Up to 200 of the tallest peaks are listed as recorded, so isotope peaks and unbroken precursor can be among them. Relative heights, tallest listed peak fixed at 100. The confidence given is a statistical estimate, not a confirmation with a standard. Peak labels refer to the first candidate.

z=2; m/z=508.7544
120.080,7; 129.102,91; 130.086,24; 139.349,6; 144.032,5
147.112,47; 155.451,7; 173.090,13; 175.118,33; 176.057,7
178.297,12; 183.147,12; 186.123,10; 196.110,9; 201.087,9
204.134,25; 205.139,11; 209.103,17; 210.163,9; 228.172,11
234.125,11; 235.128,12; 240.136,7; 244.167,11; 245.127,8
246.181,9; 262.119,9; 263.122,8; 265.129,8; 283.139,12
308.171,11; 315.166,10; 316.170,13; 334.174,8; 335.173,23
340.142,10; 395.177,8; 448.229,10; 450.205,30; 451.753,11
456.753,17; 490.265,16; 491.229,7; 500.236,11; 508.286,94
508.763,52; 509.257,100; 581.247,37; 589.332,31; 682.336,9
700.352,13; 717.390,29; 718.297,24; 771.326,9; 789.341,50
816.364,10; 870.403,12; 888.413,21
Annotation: 147.112 y1 +K, 335.173 y3 +GM, 450.205 y4 +N[Deamidated], 581.247 y5 +M, 718.297 y6 +H, 789.341 y7 +A, 395.177 y7++, 888.413 y8 +V, 228.172 b2 +KV, 682.336 b6, 870.403 b8 +GM, 129.102 y1-H2O, 130.086 y1-NH3, 210.163 b2-H2O, 500.236 precursor-NH3++
Match: KVAHMN[Deamidated]GMK
Conf.: 0.99
Alternative assignments: none found
PTMs: deamidation on N6
Theoretical neutral mass: 1015.4943 Da
Precursor mass error: -0.1 ppm
Share of listed intensity explained: 36%
Backbone bonds with an ion: 7 of 8
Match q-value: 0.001
Observed mass: 1015.494 Da

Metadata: The sample originates from Mus musculus. Conditions of this sample: material: liver; extract: carbamyl-lysine peptide immunoenrichment. Digested with trypsin. The fragmentation method was HCD, and the measurements were made on Orbitrap Fusion Lumos.